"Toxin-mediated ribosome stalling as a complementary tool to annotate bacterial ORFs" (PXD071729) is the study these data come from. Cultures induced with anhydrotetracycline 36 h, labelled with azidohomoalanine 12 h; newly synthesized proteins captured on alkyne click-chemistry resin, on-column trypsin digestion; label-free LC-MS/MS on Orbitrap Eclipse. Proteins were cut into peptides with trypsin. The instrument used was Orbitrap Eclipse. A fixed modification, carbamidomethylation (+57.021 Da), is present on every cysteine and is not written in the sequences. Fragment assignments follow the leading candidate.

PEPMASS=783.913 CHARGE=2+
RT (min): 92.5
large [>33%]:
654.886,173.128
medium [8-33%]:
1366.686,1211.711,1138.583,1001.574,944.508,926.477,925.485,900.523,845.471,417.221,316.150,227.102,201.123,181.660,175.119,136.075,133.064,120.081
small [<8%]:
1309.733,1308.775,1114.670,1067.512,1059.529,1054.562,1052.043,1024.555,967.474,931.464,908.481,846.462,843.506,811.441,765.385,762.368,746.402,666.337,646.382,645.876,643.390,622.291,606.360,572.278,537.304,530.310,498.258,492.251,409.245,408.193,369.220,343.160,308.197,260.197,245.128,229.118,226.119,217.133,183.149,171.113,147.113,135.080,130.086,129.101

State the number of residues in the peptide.
It contains 14 residues.

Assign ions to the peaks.
y1-H2O at 129.101 | y1-NH3 at 130.086 | imm(Y) at 136.075 | y1 at 147.113 | a2 at 173.128 | b2 at 201.123 | y2 at 260.197 | b3 at 316.150 | int(DLN) at 343.160 | y7 at 811.441 | y8 at 925.485 | y9 at 1024.555 | y10 at 1138.583 | y12 at 1366.686

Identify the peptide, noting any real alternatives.
TVDLNVNGTMYVLK [near certain, 99%]
Probably co-isolated: AGEPPLTGSLLIGGAGR, 2+, precursor 783.44. Ions: y1 at 175.119 | y5 at 417.221 | y7 at 643.390 | y9 at 843.506 | y10 at 900.523 | y11 at 1001.574 | y13 at 1211.711